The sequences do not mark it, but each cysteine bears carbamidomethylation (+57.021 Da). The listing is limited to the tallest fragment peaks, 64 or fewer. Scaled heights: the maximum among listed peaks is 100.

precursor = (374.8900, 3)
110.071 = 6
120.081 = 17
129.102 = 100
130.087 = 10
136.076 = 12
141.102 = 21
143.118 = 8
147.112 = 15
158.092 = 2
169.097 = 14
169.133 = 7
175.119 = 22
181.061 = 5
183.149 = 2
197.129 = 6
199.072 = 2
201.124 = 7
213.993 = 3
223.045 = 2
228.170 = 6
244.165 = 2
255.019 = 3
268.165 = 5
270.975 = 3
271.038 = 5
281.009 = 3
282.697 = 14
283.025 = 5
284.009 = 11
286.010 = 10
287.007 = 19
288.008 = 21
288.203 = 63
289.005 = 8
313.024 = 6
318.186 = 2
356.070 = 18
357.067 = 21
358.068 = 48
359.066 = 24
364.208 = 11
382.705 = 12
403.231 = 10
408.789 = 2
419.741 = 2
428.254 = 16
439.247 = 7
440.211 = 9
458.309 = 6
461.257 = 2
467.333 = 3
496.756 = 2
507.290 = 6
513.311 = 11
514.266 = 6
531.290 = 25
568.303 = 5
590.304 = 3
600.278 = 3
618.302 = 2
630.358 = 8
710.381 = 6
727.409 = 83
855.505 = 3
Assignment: PAVKPVQDLR
ID confidence: very likely, 90%
PTMs: none; Chemical formula: C50H87N15O14; Intensity explained: 40%; Backbone bonds with an ion: 9 of 9; Source protein: Dixin (DIXDC1, Q155Q3); Measured neutral mass: 1121.648 Da
Peak assignments:
110.071 = 6 "none"
120.081 = 17 "none"
129.102 = 100 "none"
130.087 = 10 "none"
136.076 = 12 "none"
141.102 = 21 "a2"
143.118 = 8 "none"
147.112 = 15 "none"
158.092 = 2 "y1-NH3"
169.097 = 14 "b2"
169.133 = 7 "none"
175.119 = 22 "y1"
181.061 = 5 "none"
183.149 = 2 "none"
197.129 = 6 "none"
199.072 = 2 "none"
201.124 = 7 "none"
213.993 = 3 "none"
223.045 = 2 "none"
228.170 = 6 "none"
244.165 = 2 "none"
255.019 = 3 "none"
268.165 = 5 "b3"
270.975 = 3 "none"
271.038 = 5 "none"
281.009 = 3 "none"
282.697 = 14 "none"
283.025 = 5 "none"
284.009 = 11 "none"
286.010 = 10 "none"
287.007 = 19 "none"
288.008 = 21 "none"
288.203 = 63 "y2"
289.005 = 8 "none"
313.024 = 6 "none"
318.186 = 2 "none"
356.070 = 18 "none"
357.067 = 21 "none"
358.068 = 48 "none"
359.066 = 24 "none"
364.208 = 11 "y6 2+"
382.705 = 12 "none"
403.231 = 10 "y3"
408.789 = 2 "none"
419.741 = 2 "y7-NH3 2+"
428.254 = 16 "y7 2+"
439.247 = 7 "none"
440.211 = 9 "PVQD internal"
458.309 = 6 "none"
461.257 = 2 "none"
467.333 = 3 "none"
496.756 = 2 "none"
507.290 = 6 "none"
513.311 = 11 "y9 2+"
514.266 = 6 "y4-NH3"
531.290 = 25 "y4"
568.303 = 5 "none"
590.304 = 3 "none"
600.278 = 3 "none"
618.302 = 2 "none"
630.358 = 8 "y5"
710.381 = 6 "y6-NH3"
727.409 = 83 "y6"
855.505 = 3 "y7"

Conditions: Species sampled: Homo sapiens. Cleaved with trypsin. Fragmentation | HCD.